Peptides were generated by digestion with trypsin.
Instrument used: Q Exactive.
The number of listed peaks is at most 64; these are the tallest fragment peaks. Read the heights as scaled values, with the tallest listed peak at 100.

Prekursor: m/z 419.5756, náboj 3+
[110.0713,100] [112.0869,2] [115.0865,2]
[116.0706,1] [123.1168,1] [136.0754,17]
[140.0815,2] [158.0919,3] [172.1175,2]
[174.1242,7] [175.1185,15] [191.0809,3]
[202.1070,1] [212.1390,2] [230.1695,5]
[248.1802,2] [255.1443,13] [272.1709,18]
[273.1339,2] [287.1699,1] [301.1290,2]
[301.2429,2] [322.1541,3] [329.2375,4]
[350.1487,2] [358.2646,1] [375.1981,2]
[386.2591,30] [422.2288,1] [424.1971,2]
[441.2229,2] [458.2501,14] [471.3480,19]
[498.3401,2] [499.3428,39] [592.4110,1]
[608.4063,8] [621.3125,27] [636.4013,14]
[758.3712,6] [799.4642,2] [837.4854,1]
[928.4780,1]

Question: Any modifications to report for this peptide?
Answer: Affirmative: a TMT 6/10/11-plex tag on the N-terminus.

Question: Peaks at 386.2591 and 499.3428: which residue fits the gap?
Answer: Taking the difference yields 113.0837, in agreement with leucine or isoleucine (L/I), residue mass 113.0841.

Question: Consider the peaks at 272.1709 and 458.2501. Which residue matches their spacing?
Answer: A gap of 186.0792 fits tryptophan (W), residue mass 186.0793.

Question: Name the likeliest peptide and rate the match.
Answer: [TMT6plex]-VGLHYWPR
Confidence in the match: confident, 99%

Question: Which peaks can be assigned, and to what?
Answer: 175.1185 is y_1 +R, 272.1709 is y_2 +P, 458.2501 is y_3 +W, 621.3125 is y_4 +Y, 758.3712 is y_5 +H, 928.4780 is y_7 +GL, 329.2375 is b_1 +[TMT6plex]-V, 386.2591 is b_2 +G, 499.3428 is b_3 +L, 636.4013 is b_4 +H, 799.4642 is b_5 +Y, 158.0919 is y_1-NH3, 255.1443 is y_2-NH3, 441.2229 is y_3-NH3, 301.2429 is a_1, 358.2646 is a_2, 471.3480 is a_3, 608.4063 is a_4, 273.1339 is int HY-CO, 301.1290 is int HY, 322.1541 is int YW-CO, 350.1487 is int YW, 110.0713 is imm H, 112.0869 is imm R-NH3, 136.0754 is imm Y, 230.1695 is tag ion

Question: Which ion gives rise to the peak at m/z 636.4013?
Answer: m/z 636.4013, ion b_4, the first 4 residues (VGLH), charge 1+.

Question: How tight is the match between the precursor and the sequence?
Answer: By calculation the m/z is 419.5749, which means an error of +1.7 ppm.

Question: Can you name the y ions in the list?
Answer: y1, y2, y3, y4, y5 and y7.

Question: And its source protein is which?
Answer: FERM domain-containing protein (NEMVEDRAFT_v1g61432, A7S031), residues 204 to 211.